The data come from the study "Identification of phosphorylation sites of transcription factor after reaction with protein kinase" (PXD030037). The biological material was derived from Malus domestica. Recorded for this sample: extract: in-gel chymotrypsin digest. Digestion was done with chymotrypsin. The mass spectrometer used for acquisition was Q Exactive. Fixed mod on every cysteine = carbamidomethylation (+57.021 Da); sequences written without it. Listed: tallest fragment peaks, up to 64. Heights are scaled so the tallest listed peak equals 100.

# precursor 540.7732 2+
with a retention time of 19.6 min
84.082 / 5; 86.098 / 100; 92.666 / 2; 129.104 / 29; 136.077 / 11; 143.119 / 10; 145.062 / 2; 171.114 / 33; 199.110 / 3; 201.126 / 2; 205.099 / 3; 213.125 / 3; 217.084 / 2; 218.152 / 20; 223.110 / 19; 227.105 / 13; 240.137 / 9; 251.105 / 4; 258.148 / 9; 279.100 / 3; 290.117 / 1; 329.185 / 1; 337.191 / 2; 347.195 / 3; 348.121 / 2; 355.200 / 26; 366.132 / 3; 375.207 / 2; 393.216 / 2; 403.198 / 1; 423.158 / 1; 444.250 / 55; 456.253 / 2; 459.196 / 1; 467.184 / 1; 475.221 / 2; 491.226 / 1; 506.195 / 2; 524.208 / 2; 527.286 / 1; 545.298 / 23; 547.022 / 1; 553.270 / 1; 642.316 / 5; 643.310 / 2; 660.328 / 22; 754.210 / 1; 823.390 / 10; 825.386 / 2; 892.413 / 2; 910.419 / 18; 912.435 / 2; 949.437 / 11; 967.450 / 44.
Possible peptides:
- LGSYDTPEKA	firm
Modified residues: none
Chemical formula: C47H73N11O18
Precursor mass error: +17.0 ppm
Cleavages seen: 8 of 9
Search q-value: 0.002
Neutral mass: 1079.532 Da
Specificity: one end was not made by the enzyme
Assignments: y2 +KA at 218.15; y3 +E at 347.20; y4 +P at 444.25; y5 +T at 545.30; y6 +D at 660.33; y7 +Y at 823.39; y8 +S at 910.42; y9 +G at 967.45; b2 +LG at 171.11; b3 +S at 258.15; y2-NH3 at 201.13; y3-H2O at 329.19; y5-H2O at 527.29; y6-H2O at 642.32; y8-H2O at 892.41; y9-H2O at 949.44; y9-H2O^2 at 475.22; b3-H2O at 240.14; b4-H2O at 403.20; a2 at 143.12; int(GS) at 145.06; int(TP) at 199.11; int(DT) at 217.08; int(SY-CO) at 223.11; int(PE) at 227.11; int(SY) at 251.11; int(YD) at 279.10; int(PEK-H2O) at 337.19; int(SYD-H2O) at 348.12; int(PEK) at 355.20; int(SYD) at 366.13; int(GSYD) at 423.16; int(TPEK) at 456.25; int(SYDT) at 467.18; imm(K-NH3) at 84.08; imm(L/I) at 86.10; imm(Y) at 136.08